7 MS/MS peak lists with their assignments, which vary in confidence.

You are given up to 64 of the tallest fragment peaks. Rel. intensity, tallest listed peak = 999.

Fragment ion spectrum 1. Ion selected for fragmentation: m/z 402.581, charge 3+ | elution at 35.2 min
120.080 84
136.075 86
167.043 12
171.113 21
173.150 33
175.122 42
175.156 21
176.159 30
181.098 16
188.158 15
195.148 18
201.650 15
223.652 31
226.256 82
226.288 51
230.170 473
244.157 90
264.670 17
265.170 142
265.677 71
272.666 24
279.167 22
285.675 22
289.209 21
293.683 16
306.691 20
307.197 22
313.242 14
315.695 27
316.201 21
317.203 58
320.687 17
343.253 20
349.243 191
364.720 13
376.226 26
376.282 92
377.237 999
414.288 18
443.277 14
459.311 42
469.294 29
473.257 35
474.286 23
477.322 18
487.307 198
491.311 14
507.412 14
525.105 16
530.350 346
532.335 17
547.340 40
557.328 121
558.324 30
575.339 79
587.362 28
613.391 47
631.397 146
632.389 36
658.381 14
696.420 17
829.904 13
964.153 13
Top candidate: (tmt)-FPTTAT(-h2o)K(tmt), 0.70 / (tmt)-FPTT(-h2o)ATK(tmt), 0.10
The site of the modification is ambiguous.
Protein's organism: Homo sapiens
Ion assignments (best match): b1 = 377.237; cleaved tag = 230.170; y3 = 530.350; a1 = 349.243; y4 = 631.397; b3-H2O = 557.328; y1 = 376.282; immonium F = 120.080; b3 = 575.339; y3²⁺ = 265.677; y4-H2O = 613.391; y2 = 459.311; a3 = 547.340; b2 = 474.286; y4-H2O²⁺ = 307.197; y4²⁺ = 316.201; b4-H2O = 658.381

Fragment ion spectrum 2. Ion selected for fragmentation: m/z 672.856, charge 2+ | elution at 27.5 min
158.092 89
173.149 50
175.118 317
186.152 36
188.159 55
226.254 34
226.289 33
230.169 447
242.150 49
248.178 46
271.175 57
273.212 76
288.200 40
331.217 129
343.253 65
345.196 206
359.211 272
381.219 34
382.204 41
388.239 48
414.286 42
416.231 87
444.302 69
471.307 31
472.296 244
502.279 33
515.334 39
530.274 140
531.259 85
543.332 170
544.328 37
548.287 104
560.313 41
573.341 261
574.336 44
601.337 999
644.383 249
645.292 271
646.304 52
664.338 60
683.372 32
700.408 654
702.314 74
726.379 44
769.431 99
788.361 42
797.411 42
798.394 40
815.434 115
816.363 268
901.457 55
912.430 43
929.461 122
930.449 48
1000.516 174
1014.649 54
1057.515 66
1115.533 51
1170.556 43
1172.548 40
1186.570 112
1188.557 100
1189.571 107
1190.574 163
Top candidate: (tmt)-DANN(deam)GNLQLR, 0.99
Elemental formula: C52[13C]4H94N17[15N]O20 | Intensity explained: 44% | Backbone bonds with an ion: 9 of 9 | Protein's organism: Homo sapiens
Ion assignments: y6 = 700.408; cleaved tag = 230.169; y1 = 175.118; b4 = 645.292; b6 = 816.363; b1 = 345.196; y9 = 1000.516; b3 = 530.274; b7 = 929.461; y7 = 815.434; y1-NH3 = 158.092; b2 = 416.231; b5 = 702.314; b8 = 1057.515; precursor-NH3²⁺ = 664.338; y2-NH3 = 271.175; a7 = 901.457; a2 = 388.239; b7-NH3 = 912.430; y2 = 288.200; a3 = 502.279; y6-NH3 = 683.372

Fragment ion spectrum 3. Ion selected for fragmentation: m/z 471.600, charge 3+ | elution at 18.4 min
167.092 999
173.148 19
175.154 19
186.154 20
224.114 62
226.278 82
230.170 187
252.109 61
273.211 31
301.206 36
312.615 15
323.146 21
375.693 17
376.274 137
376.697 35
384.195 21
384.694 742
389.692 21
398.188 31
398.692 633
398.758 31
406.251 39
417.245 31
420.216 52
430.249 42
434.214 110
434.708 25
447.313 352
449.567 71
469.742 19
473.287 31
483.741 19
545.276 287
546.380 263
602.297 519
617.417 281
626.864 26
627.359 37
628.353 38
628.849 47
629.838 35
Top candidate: (tmt)-AEDGH(cam)AVAK(tmt), 0.75
Ion assignments: b5²⁺ = 398.692; b4 = 602.297; y2 = 447.313; b3 = 545.276; y4 = 617.417; y3 = 546.380; cleaved tag = 230.170; y1 = 376.274; b6²⁺ = 434.214; internal-GH(cam)-CO = 224.114; internal-GH(cam) = 252.109; b2 = 430.249; y5²⁺ = 406.251; b1 = 301.206; a1 = 273.211; internal-GH(cam)A = 323.146; b5-H2O²⁺ = 389.692; b7²⁺ = 483.741

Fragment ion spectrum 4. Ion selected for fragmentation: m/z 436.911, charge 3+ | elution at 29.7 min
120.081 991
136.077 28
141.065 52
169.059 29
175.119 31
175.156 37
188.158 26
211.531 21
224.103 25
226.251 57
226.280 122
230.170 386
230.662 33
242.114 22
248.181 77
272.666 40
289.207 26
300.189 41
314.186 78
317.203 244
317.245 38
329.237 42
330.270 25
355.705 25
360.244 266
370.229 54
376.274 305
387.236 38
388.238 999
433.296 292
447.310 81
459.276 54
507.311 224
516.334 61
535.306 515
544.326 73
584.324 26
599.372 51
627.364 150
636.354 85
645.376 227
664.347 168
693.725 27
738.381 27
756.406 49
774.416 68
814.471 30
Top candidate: (tmt)-SAFEET(-h2o)GK(tmt), 0.85 / (tmt)-SAFEE(-h2o)TGK(tmt), 0.05
The site of the modification is ambiguous.
Elemental formula: C53[13C]8H95N11[15N]2O18 | Intensity explained: 82% | Backbone bonds with an ion: 7 of 7 | Protein's organism: Homo sapiens
Ion assignments (best match): b2 = 388.238; immonium F = 120.081; b3 = 535.306; cleaved tag = 230.170; y1 = 376.274; y2 = 433.296; a2 = 360.244; b1 = 317.203; y4 = 645.376; a3 = 507.311; b4 = 664.347; y4-H2O = 627.364; a4 = 636.354; y4-H2O²⁺ = 314.186; y5 = 774.416; y3 = 516.334; b2-H2O = 370.229; internal-T(-h2o)G = 141.065; y5-H2O = 756.406; a1 = 289.207

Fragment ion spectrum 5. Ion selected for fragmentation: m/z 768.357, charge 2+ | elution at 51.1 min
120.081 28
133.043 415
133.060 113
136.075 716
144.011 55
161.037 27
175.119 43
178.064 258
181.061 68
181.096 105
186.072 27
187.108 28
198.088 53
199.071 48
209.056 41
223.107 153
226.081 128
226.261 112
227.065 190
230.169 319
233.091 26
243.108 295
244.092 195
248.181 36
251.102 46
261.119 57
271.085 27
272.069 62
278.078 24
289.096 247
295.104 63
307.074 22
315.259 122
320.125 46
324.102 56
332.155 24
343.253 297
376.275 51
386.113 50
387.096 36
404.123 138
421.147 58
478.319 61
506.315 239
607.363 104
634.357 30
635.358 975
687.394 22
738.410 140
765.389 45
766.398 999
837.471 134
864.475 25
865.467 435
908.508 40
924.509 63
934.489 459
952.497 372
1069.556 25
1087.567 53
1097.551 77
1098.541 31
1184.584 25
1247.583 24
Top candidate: (tmt)-LYEMVSYC(cam)QN, 0.99
Elemental formula: C64[13C]4H103N14[15N]O21S2 | Intensity explained: 78% | Backbone bonds with an ion: 9 of 9 | Protein's organism: Homo sapiens | Peptide ends: one end was not made by the enzyme
Ion assignments: b4 = 766.398; b3 = 635.358; immonium Y = 136.075; b6-H2O = 934.489; b5 = 865.467; immonium C(cam) = 133.043; b6 = 952.497; cleaved tag = 230.169; b1 = 343.253; y2-H2O = 243.108; internal-C(cam)Q = 289.096; b2 = 506.315; y2-NH3 = 244.092; internal-SY-CO = 223.107; y3-NH3 = 404.123; a5 = 837.471; a1 = 315.259; y1 = 133.060; a3 = 607.363; b7-H2O = 1097.551; a6 = 924.509; a2 = 478.319; y3 = 421.147; y2 = 261.119; internal-YC(cam) = 324.102; internal-SY = 251.102; internal-VS = 187.108; internal-SY-H2O = 233.091

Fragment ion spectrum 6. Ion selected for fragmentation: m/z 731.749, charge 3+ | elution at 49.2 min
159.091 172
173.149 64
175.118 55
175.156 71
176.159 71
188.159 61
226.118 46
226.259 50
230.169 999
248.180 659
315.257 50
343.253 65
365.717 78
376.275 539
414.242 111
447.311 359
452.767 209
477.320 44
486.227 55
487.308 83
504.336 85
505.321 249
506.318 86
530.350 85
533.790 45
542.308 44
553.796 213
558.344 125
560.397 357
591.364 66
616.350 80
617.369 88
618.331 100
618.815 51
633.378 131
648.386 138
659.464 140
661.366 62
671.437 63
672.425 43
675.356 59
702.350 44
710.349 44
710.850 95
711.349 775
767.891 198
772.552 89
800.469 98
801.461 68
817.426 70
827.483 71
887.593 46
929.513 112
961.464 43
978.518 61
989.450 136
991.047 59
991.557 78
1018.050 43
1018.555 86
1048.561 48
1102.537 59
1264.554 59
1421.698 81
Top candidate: (tmt)-W(ox)K(tmt)DSDEADLVLAK(tmt), 0.75
Ion assignments: cleaved tag = 230.169; b8²⁺ = 711.349; y1 = 376.275; y2 = 447.311; y3 = 560.397; b5²⁺ = 553.796; b3²⁺ = 452.767; b9²⁺ = 767.891; immonium W = 159.091; y4 = 659.464; y5 = 772.552; b8 = 1421.698; b4 = 991.557; b10²⁺ = 817.426; b8-H2O²⁺ = 702.350

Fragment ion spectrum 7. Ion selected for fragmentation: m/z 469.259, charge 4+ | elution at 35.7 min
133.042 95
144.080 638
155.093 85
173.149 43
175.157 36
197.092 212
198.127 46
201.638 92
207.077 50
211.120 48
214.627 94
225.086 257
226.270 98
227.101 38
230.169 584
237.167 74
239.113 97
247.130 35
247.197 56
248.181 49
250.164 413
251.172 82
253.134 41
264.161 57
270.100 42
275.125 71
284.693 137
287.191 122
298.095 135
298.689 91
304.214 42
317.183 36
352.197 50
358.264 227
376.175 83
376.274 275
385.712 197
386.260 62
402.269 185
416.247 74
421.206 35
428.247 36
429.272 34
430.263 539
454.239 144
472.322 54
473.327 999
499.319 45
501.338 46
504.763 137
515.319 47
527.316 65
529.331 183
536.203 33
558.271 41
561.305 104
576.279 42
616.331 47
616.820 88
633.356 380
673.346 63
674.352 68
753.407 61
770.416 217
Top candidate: (tmt)-ELPNSHSMIC(cam)PK(tmt) with an M+3 precursor, 0.25
Ion assignments: y2 = 473.327; cleaved tag = 230.169; y3 = 633.356; y1 = 376.274; y1-H2O = 358.264; b5 = 770.416; b6²⁺ = 454.239; immonium C(cam) = 133.042; y2²⁺ = 237.167; y3-NH3 = 616.331; y3²⁺ = 317.183

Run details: The biological source of the sample is Homo sapiens. Experimental condition: strain: SaOS-2; material: osteosarcoma cells; tmt mix: MST4 overexpression and empty vector control, three replicates each. Digestion of the proteins employed trypsin. Setup: Orbitrap Fusion, HCD.